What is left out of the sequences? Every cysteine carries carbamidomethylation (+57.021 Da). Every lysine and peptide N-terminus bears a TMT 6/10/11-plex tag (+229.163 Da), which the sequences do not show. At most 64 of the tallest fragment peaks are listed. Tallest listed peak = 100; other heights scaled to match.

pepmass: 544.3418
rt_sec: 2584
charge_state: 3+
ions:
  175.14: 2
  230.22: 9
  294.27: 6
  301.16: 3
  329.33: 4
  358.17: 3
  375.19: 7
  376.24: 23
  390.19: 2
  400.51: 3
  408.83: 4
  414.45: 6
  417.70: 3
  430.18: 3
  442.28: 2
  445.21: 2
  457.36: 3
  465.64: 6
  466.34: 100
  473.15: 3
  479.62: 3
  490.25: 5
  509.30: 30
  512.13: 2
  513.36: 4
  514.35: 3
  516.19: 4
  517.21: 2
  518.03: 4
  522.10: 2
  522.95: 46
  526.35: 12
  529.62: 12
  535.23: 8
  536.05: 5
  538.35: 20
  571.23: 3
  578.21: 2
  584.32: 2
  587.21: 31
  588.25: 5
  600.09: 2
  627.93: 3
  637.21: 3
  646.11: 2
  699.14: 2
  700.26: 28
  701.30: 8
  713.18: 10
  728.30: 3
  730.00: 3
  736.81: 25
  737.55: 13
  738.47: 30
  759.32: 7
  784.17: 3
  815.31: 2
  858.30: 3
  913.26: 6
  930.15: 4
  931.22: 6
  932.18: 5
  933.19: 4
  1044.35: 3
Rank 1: KQTDIPNK
Probability correct: 99%
Other possibilities: -
Modifications: only the fixed ones
Precursor mass error: +0.8 ppm
Bonds covered: 4 of 7
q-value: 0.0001
Source protein: E3 ubiquitin-protein ligase NEDD4 (Nedd4, P46935)
Position in protein: 522-529
Organism: Mus musculus
Precursor neutral mass: 1630.004 Da
Peak assignments: 376.24 y(1); 490.25 y(2); 700.26 y(4); 815.31 y(5); 466.34 b(4)^2; 571.23 b(6)^2; 473.15 y(2)-NH3; 522.95 b(5)^2 or y(7)^2; 587.21 y(3) or b(1); 538.35 precursor-H2O^3; 701.30 y(4)+i

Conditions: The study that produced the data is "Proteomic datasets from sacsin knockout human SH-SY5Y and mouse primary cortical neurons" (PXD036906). In terms of species, the sample is from Mus musculus. The proteins underwent trypsin digestion. Which fragmentation method? CID. Fragment masses are of low resolution, good to about 0.5 m/z.